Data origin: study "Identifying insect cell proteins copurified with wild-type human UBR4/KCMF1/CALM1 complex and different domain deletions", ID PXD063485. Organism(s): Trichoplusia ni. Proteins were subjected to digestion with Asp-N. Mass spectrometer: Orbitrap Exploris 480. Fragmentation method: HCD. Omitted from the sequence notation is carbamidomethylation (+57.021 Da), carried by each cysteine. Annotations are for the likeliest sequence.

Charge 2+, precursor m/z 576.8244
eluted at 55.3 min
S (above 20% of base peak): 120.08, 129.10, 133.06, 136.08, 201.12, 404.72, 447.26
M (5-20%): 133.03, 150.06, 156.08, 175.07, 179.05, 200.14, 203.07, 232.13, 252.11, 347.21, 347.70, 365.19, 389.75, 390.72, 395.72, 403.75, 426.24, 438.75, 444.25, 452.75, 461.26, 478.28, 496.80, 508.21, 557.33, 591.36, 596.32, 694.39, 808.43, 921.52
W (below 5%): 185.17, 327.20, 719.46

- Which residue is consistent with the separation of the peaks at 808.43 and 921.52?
  The residue matching the gap of 113.09 is leucine or isoleucine (L/I), residue mass 113.08.

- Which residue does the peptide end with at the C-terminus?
  Residue: asparagine (N).

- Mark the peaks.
  y1 133.06
y2 232.13
y5 596.32
b2 203.07
b4 444.25
b5 557.33
b6 694.39
b6++ 347.70
b7 808.43
b7++ 404.72
b8 921.52
b8++ 461.26
y3-H2O 327.20
b4-H2O 426.24
b7-H2O++ 395.72
b8-NH3++ 452.75
a2 175.07
internal HN 252.11
internal IHN 365.19
internal LIHN 478.28

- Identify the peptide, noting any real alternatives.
  DSKLIHNLVN
Confidence: near certain

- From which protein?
  Uncharacterized protein LOC113496765 (LOC113496765, A0A7E5VU75), residues 25 to 34; the same sequence is also encoded elsewhere (other genes: 1).

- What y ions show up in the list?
  y1, y2 and y5.

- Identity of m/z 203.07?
  The ion at m/z 203.07 is b2, corresponding to the first 2 residues (DS), charge 1+.

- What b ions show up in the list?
  b2, b4, b5, b6, b7 and b8.